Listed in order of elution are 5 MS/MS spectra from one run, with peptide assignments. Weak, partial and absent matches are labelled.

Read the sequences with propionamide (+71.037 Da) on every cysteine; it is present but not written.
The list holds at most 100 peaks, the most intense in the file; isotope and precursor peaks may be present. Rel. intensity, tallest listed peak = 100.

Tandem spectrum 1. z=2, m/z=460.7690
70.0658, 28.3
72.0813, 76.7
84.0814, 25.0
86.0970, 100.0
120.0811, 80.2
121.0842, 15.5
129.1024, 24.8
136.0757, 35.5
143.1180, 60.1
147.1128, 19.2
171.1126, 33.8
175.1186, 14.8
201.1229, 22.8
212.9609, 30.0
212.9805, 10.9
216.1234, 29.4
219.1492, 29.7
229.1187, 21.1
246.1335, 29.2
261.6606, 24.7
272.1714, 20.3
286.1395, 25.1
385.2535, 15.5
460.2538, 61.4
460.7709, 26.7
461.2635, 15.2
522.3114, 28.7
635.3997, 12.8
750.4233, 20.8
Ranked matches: {"AVDLHLPR": "near certain"}
Modifications: none; Formula: C41H69N13O11; Calculated mass: 919.5240 Da; Error: -0.5 ppm; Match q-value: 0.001; Residues the ladder does not order: A1-V2
Marked peaks: imm(P) at 70.0658 | imm(V) at 72.0813 | imm(L/I) at 86.0970 | a2 at 143.1180 | b2 at 171.1126 | y1 at 175.1186 | int(DL-CO) at 201.1229 | int(DL) at 229.1187 | y4++ at 261.6606 | y2 at 272.1714 | b3 at 286.1395 | y3 at 385.2535 | precursor++ at 460.7709 | y4 at 522.3114 | y5 at 635.3997 | y6 at 750.4233

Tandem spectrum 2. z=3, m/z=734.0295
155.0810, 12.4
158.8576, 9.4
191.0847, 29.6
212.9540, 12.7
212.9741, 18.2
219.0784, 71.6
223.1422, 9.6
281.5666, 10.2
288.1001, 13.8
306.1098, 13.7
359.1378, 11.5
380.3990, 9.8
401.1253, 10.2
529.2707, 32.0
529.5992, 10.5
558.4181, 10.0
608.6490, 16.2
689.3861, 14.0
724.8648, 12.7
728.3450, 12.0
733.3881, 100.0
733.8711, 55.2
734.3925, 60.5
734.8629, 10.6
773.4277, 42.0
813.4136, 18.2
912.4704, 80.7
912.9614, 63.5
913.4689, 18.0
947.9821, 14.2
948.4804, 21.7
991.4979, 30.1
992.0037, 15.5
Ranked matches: {"M(ox)ASAPTSYGNTTTKPMGLLSR": "very likely"}
Modifications: oxidation on M1; Formula: C92H154N26O32S2; Calculated mass: 2199.0664 Da; Error: +0.1 ppm; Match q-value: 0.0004; Residues the ladder does not order: M1-A2, P5-T6, S7-K14, P15-R21
Marked peaks: b2-CH4SO at 155.0810 | a2 at 191.0847 | b2 at 219.0784 | b3-H2O at 288.1001 | b3 at 306.1098 | b4-H2O at 359.1378 | precursor-NH3+++ at 728.3450 | y7 at 773.4277 | y15++ at 813.4136 | y17++ at 912.4704 | y18++ at 947.9821 | y18++ isotope at 948.4804 | y19++ at 991.4979 | y19++ isotope at 992.0037

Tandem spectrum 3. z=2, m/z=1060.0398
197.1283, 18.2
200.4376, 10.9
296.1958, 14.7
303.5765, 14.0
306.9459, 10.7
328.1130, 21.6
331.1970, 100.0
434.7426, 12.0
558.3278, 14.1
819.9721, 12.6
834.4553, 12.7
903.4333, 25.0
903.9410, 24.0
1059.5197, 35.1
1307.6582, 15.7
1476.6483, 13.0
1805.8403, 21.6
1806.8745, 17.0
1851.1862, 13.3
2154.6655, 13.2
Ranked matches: {"LTVPDDTAANCIYLNIPSK": "toss-up"}
Marked peaks: b2-H2O at 197.1283 | b3-H2O at 296.1958 | int(PDD) at 328.1130 | y3 at 331.1970 | y5 at 558.3278 | y16++ at 903.4333 | y16++ isotope at 903.9410 | y16 at 1805.8403

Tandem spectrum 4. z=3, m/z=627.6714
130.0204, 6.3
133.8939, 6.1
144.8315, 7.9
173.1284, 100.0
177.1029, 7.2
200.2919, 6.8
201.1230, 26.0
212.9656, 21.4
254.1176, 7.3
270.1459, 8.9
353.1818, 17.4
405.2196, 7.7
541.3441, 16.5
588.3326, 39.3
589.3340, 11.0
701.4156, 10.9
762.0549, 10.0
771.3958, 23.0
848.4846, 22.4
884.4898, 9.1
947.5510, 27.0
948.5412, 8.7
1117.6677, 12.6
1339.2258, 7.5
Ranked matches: {"SLGFTEEGIVFLPKTDK": "very likely"}
Modifications: none; Formula: C87H137N19O27; Calculated mass: 1879.9931 Da; Error: -0.4 ppm; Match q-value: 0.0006; Residues the ladder does not order: S1-L2, G3-E7, G8-I9, P13-K17
Marked peaks: a2 at 173.1284 | b2 at 201.1230 | y5 at 588.3326 | y5 isotope at 589.3340 | y6 at 701.4156 | y7 at 848.4846 | y8 at 947.5510 | y10 at 1117.6677

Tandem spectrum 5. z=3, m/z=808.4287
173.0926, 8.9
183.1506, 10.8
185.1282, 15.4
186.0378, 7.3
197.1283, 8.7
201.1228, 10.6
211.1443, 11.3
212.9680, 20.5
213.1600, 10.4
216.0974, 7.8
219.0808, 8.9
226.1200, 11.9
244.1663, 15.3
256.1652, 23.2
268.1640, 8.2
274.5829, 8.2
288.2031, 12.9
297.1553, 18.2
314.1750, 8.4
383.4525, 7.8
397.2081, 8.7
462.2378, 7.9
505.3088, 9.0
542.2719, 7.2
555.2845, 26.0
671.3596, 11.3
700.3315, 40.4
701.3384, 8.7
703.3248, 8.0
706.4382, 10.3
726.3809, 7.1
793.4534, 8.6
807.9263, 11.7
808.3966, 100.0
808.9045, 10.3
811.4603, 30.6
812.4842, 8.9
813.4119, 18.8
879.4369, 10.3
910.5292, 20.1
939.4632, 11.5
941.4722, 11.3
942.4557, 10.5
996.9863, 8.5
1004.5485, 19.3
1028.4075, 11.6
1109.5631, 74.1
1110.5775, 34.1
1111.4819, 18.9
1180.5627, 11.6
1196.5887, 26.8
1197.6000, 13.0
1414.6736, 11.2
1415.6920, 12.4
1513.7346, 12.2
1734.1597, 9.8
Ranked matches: {"IAALQSAGVVVSMSPAQLGTTMYK": "very likely"}
Modifications: none; Formula: C106H179N27O33S2; Calculated mass: 2422.2600 Da; Error: +1.8 ppm; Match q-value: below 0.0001; Residues the ladder does not order: I1-A2, L4-V9, S12-M13, P15-A16, G19-K24
Marked peaks: b2 at 185.1282 | int(QS) at 216.0974 | int(SM) at 219.0808 | b3 at 256.1652 | int(PAQ) at 297.1553 | y8-H2O++ at 462.2378 | y10++ at 555.2845 | y6 at 700.3315 | y6 isotope at 701.3384 | b9-H2O at 793.4534 | b9 at 811.4603 | y7 at 813.4119 | b10 at 910.5292 | y8 at 941.4722 | y10 at 1109.5631 | y11 at 1196.5887 | y11 isotope at 1197.6000 | y13 at 1414.6736 | y14 at 1513.7346

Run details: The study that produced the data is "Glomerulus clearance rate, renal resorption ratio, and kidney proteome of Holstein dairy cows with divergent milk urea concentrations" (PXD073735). organism=Bos taurus. Sample conditions: strain: German Holstein; material: kidney cortex and medulla; medium: total mixed ration, 15% crude protein. The peptides come from proteins digested with trypsin. Instrument: Q Exactive HF.